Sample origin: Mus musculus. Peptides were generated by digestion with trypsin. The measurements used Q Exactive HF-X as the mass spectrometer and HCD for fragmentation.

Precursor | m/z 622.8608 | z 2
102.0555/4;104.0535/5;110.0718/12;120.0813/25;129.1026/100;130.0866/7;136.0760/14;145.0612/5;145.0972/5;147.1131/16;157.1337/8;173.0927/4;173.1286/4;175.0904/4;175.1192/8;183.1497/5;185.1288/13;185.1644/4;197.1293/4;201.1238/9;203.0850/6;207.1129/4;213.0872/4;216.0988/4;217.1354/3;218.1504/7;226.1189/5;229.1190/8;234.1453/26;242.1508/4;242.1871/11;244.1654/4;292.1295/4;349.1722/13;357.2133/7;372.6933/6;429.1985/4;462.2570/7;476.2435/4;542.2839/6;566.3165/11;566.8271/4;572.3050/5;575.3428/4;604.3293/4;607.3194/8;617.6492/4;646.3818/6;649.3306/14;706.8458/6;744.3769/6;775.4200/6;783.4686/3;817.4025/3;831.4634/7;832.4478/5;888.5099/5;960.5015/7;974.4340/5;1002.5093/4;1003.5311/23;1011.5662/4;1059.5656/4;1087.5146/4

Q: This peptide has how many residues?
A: 11 residues in total.

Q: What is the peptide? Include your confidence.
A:
- LKDLEALLN(+0.98)SK [99%]

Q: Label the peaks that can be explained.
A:
mz,ion
102.0555,E immonium
129.1026,y1-H2O
130.0866,y1-NH3
147.1131,y1
234.1453,y2
242.1871,b2
349.1722,y3
357.2133,b3
429.1985,int. DLEA
462.2570,y4
566.3165,y10++
575.3428,y5
646.3818,y6
775.4200,y7
783.4686,b7
888.5099,y8
1003.5311,y9
1011.5662,b9

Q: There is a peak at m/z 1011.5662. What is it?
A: m/z 1011.5662 is identified as b9, representing the first 9 residues (LKDLEALLN), charge 1+.

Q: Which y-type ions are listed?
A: y1, y2, y3, y4, y5, y6, y7, y8, y9 and y10.

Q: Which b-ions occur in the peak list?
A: b2, b3, b7 and b9.

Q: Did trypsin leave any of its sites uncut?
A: 1, after K2.